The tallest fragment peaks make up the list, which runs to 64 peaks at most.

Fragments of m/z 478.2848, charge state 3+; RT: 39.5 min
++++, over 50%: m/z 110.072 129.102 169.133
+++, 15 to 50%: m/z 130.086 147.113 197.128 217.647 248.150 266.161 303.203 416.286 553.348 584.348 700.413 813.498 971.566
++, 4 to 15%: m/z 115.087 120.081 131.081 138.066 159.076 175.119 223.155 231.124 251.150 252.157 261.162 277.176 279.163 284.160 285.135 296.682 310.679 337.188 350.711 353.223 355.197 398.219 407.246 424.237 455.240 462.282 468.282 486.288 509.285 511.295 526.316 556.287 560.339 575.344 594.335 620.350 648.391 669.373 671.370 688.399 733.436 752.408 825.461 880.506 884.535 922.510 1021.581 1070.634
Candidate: HKPVSALFHIGVK
Est. probability: 0.99
Could also be: none found
Modifications: none
Formula: C68H109N19O15
Calculated monoisotopic mass: 1431.8351 Da
Precursor error: -1.7 ppm
Bond coverage: 12 of 12
Source protein: Inositol polyphosphate 5-phosphatase OCRL (OCRL, Q01968)
Species: Homo sapiens
Measured neutral mass: 1431.833 Da
Order taken from the database: none
Assigned peaks:
110.072: imm. H
129.102: y1-H2O
169.133: int PV-CO
700.413: y6
266.161: b2
971.566: y9
553.348: y5
416.286: y4
248.150: b2-H2O
147.113: y1
303.203: y3
197.128: int PV
813.498: y7
130.086: y1-NH3
584.348: y11^2
398.219: int LFH
120.081: imm. F
620.350: b6
285.135: int FH
884.535: y8
1070.634: y10
350.711: y6^2
509.285: b9^2
355.197: int PVSA
284.160: int PVS
277.176: y5^2
251.150: int HI
880.506: b8
310.679: b6^2
594.335: b11^2
733.436: b7
486.288: y9^2
131.081: int SA-CO
468.282: int PVSAL
455.240: int FHIG
159.076: int SA
223.155: int HI-CO
462.282: b4
575.344: y11-H2O^2
648.391: y12^2

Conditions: Material from Homo sapiens was analysed. Ion dissociation was performed by HCD.